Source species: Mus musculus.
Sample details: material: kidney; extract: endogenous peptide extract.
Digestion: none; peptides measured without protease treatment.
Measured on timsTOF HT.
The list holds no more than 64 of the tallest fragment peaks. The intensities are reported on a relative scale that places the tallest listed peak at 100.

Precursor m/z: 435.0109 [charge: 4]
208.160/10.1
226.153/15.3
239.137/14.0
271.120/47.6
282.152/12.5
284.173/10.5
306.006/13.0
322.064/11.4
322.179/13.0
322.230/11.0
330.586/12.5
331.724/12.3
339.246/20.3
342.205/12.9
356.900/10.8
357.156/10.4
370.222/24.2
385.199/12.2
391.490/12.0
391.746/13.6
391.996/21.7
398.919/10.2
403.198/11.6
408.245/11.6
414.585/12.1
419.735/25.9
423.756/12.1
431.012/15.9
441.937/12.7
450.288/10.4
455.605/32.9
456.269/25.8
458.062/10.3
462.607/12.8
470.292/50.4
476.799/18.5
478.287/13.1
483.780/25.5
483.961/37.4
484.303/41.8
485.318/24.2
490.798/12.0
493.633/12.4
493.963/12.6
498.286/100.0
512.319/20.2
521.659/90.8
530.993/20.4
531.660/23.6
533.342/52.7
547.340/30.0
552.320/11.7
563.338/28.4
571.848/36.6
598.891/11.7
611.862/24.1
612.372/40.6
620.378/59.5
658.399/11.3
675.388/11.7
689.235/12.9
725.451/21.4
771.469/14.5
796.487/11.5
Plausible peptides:
  MRPIPKDKLERLLQ (99%)
Mods: none; Intensity explained: 41%; Backbone bonds with an ion: 9 of 13; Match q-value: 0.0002; Species: Mus musculus; Order not shown by the fragments: M1-R2, K6-D7, E10-R11
Assigned peaks:
208.160/10.1 [unknown]
226.153/15.3 [unknown]
239.137/14.0 [unknown]
271.120/47.6 [b2-NH3]
282.152/12.5 [unknown]
284.173/10.5 [unknown]
306.006/13.0 [unknown]
322.064/11.4 [unknown]
322.179/13.0 [unknown]
322.230/11.0 [unknown]
330.586/12.5 [unknown]
331.724/12.3 [unknown]
339.246/20.3 [unknown]
342.205/12.9 [unknown]
356.900/10.8 [unknown]
357.156/10.4 [unknown]
370.222/24.2 [unknown]
385.199/12.2 [b3]
391.490/12.0 [unknown]
391.746/13.6 [unknown]
391.996/21.7 [unknown]
398.919/10.2 [unknown]
403.198/11.6 [unknown]
408.245/11.6 [unknown]
414.585/12.1 [unknown]
419.735/25.9 [b7 2+]
423.756/12.1 [unknown]
431.012/15.9 [unknown]
441.937/12.7 [unknown]
450.288/10.4 [y7 2+]
455.605/32.9 [b11 3+]
456.269/25.8 [unknown]
458.062/10.3 [unknown]
462.607/12.8 [unknown]
470.292/50.4 [a4]
476.799/18.5 [unknown]
478.287/13.1 [unknown]
483.780/25.5 [b8 2+]
483.961/37.4 [y12 3+]
484.303/41.8 [unknown]
485.318/24.2 [unknown]
490.798/12.0 [unknown]
493.633/12.4 [unknown]
493.963/12.6 [unknown]
498.286/100.0 [b4]
512.319/20.2 [y4-NH3]
521.659/90.8 [unknown]
530.993/20.4 [b13 3+]
531.660/23.6 [unknown]
533.342/52.7 [unknown]
547.340/30.0 [unknown]
552.320/11.7 [unknown]
563.338/28.4 [y9-NH3 2+]
571.848/36.6 [y9 2+]
598.891/11.7 [unknown]
611.862/24.1 [y10-NH3 2+]
612.372/40.6 [unknown]
620.378/59.5 [y10 2+]
658.399/11.3 [y5]
675.388/11.7 [unknown]
689.235/12.9 [unknown]
725.451/21.4 [y12 2+]
771.469/14.5 [y6]
796.487/11.5 [unknown]